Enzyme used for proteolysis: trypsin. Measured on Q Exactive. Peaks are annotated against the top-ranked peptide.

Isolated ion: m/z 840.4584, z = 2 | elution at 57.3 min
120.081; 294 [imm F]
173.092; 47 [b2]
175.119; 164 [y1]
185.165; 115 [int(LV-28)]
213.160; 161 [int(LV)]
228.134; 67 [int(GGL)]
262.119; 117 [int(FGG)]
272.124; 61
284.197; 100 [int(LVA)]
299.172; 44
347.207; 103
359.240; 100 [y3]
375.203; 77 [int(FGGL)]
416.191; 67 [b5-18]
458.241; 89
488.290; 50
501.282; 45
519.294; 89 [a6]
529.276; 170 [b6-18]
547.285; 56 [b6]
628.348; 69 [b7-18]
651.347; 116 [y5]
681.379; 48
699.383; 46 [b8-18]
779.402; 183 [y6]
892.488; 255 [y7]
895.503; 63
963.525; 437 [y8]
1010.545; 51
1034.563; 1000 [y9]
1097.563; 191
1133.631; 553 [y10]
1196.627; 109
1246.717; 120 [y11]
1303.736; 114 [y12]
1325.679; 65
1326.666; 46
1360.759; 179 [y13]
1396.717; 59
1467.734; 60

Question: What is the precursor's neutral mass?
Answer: Take the m/z, subtract 1.00728, multiply what remains by 2, and you get 1678.902 Da.

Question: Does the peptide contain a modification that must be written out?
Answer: No modifications to list.

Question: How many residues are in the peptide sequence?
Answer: A total of 16 residues.

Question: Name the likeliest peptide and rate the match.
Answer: ATFGGLVAALQYEALR - near certain, 99%

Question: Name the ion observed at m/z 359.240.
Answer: Peak m/z 359.240 -> y3: the last 3 residues (ALR), charge 1+.

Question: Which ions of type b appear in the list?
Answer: b2 and b6.